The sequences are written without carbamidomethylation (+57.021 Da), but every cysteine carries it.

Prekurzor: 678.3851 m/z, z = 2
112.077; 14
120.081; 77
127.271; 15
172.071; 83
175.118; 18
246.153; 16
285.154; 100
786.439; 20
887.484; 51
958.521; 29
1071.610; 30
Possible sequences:
  NGILATGVLAAAER (0.90)
Mods: none; Formula: C58H102N18O19; Calculated mass: 1354.7569 Da; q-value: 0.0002; Neutral mass: 1354.756 Da
Peak identities:
175.118  y1
786.439  y8
887.484  y9
958.521  y10
1071.610  y11
172.071  b2
285.154  b3

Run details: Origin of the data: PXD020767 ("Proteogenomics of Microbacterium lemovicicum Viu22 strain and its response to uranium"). Sample: Microbacterium sp. LEw-1055. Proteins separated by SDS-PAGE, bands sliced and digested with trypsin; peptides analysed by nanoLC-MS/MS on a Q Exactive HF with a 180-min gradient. Recorded for this sample: strain: Viu22. Proteolysis was carried out with trypsin. The instrument in this experiment was Q Exactive HF.